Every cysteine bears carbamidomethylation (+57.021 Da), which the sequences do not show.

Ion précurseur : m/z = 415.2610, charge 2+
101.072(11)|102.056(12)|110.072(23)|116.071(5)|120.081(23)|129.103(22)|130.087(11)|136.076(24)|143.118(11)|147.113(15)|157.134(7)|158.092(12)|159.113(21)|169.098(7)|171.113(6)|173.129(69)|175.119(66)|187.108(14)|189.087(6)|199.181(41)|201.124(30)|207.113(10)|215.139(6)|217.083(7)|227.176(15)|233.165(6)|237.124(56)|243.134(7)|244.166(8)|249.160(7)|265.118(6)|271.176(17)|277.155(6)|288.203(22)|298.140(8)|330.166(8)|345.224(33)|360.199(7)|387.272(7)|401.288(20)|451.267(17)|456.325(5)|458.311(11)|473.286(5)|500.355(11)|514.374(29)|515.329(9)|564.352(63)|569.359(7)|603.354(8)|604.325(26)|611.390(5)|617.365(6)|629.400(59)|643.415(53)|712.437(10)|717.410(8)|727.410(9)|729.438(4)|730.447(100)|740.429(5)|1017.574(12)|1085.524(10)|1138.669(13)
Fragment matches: y1 +R (175.119), y2 +L (288.203), y3 +V (387.272), y4 +I (500.355), y5 +E (629.400), b2 +TV (201.124), b3 +E (330.166), y1-NH3 (158.092), y2-NH3 (271.176), y5-H2O (611.390), a2 (173.129), imm(E) (102.056)
Best match: TVEIVLR [high]
Calculated monoisotopic mass: 828.5069 Da
Error: +0.7 ppm
Explained intensity: 27%
Bonds covered: 5 of 6
Protein's organism: Trypanosoma brucei
Observed mass: 828.507 Da
Residues the ladder does not order: T1-V2
Likely co-fragmented peptide: VSELLIR/2 at m/z 415.26, with b2 (187.108), y3 (401.288), y4 (514.374), y5 (643.415), y6 (730.447)

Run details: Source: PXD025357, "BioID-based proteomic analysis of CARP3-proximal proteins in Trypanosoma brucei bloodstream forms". This one is from Trypanosoma brucei. The digest was prepared with trypsin. Instrument used: Q Exactive. Note that fragments of known charge are reported as if singly charged.